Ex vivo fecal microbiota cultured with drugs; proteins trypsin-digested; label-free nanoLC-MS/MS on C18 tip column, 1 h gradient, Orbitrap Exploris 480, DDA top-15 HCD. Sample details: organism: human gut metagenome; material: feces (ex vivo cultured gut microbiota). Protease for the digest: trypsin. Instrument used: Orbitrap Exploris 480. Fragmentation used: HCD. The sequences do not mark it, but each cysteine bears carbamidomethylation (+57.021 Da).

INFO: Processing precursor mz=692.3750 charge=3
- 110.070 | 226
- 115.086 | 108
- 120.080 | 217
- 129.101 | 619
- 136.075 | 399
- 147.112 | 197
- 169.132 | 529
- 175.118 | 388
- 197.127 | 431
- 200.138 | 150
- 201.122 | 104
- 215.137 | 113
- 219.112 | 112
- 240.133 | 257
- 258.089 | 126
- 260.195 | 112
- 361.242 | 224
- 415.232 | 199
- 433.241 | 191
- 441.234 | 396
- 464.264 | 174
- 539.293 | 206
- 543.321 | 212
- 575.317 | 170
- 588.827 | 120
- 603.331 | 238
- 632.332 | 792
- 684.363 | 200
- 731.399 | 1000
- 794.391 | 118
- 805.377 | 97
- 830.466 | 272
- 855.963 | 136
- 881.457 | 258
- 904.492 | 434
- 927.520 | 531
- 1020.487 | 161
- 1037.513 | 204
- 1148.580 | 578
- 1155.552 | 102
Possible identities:
1) [Gln->pyro-Glu]-QGVPCLRPEKPVVGTGIER, 99%
Molecular formula: C90H151N27O27S
Precursor error: +1.8 ppm
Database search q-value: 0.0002
Observed mass: 2074.103 Da
Residues whose order the peaks leave open: Q1-V3, C5-R7, P8-E9, G14-E18
Peak annotations: 731.40 (y7) | 632.33 (y6) | 1148.58 (b10) | 927.52 (y9) | 169.13 (internal-VP-CO) | 904.49 (y16^2+) | 197.13 (internal-VP) | 175.12 (y1) | 830.47 (y8) | 240.13 (a3) | 603.33 (y16^3+) | 464.26 (y9^2+) | 1020.49 (b9) | 855.96 (y15^2+) | 258.09 (internal-PC) | 794.39 (b7)